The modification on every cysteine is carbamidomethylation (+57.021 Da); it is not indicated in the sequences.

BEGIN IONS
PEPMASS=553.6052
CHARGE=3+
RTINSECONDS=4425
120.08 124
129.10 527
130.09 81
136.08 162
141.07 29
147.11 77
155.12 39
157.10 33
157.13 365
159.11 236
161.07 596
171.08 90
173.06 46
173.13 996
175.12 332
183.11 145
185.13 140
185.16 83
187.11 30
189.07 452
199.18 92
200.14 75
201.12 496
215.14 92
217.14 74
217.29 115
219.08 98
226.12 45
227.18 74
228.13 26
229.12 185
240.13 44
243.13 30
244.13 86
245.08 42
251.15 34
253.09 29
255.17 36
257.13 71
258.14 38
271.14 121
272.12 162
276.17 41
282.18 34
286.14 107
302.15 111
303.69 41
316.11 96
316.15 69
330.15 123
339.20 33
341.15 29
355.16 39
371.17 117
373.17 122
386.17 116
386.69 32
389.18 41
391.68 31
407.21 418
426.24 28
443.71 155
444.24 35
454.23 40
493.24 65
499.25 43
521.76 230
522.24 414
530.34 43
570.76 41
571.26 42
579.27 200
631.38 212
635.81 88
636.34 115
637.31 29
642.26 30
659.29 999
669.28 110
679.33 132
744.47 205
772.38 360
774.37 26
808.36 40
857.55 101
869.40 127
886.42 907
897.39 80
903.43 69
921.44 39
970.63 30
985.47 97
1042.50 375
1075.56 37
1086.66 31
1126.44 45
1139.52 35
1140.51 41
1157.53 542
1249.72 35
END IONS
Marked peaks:
175.12,y1
276.17,y2
407.21,y3
522.24,y4
659.29,y5
330.15,y5(2+)
772.38,y6
386.69,y6(2+)
886.42,y7
443.71,y7(2+)
493.24,y8(2+)
1042.50,y9
521.76,y9(2+)
1157.53,y10
579.27,y10(2+)
635.81,y11(2+)
679.33,y12(2+)
189.07,b2
302.15,b3
389.18,b4
642.26,y5-NH3
869.40,y7-NH3
1139.52,y10-H2O
1140.51,y10-NH3
570.76,y10-NH3(2+)
371.17,b4-H2O
161.07,a2
129.10,internal GV-CO
157.10,internal GV
173.06,internal DG
173.13,internal IS-CO
183.11,internal IS-H2O
200.14,internal NI-CO
201.12,internal IS
228.13,internal NI
229.12,internal ID
251.15,internal IH
253.09,internal HD
271.14,internal GVN
272.12,internal DGV
286.14,internal IDG
316.15,internal SID
373.17,internal SIDG
386.17,internal DGVN
571.26,y10-NH3(2+) iso1
Best hit: GMISIDGVNIHDMTR
Reliability: 0.99
Modifications: none
Elemental formula: C68H115N21O23S2
Precursor error: +1.3 ppm
Explained intensity: 71%
Bond coverage: 13 of 14

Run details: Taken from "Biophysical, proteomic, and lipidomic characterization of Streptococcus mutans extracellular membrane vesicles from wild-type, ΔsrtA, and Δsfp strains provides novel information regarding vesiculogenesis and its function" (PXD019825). Sample origin: Streptococcus mutans serotype C. The sample: material: cytoplasmic membrane; medium: Terleckyj defined medium; genotype: srtA deletion. The proteins had been digested by trypsin. Measured on Q Exactive HF.